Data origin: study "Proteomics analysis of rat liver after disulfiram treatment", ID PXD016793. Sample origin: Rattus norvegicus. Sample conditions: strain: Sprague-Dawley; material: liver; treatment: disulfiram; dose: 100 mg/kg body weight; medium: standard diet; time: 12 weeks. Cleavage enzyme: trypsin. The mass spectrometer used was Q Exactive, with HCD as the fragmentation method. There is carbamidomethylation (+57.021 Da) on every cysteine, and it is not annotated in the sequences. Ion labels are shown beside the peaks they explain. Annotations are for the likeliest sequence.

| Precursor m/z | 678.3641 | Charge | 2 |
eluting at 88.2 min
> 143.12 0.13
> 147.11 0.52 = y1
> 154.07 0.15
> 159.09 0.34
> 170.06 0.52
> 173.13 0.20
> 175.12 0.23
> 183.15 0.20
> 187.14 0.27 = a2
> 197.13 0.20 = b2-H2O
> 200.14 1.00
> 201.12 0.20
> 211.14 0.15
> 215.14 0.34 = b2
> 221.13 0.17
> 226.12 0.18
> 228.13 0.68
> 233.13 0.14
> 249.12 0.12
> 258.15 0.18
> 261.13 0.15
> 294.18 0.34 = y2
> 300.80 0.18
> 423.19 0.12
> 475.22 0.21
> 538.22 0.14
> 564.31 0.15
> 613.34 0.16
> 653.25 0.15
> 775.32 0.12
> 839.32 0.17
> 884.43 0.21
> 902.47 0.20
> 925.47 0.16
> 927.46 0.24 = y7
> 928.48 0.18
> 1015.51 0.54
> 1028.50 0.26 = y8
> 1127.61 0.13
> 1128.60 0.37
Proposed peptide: LTLTFQDKDFK
Assignment confidence: secure, 99%
Modifications: none; Molecular formula: C63H98N14O19; Error: +0.3 ppm; Explained intensity: 21%; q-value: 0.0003; Source protein: Galectin-2 (Lgals2, Q9Z144); Residues: 84-94; Stretches of unproven order: L1-T2, F5-D9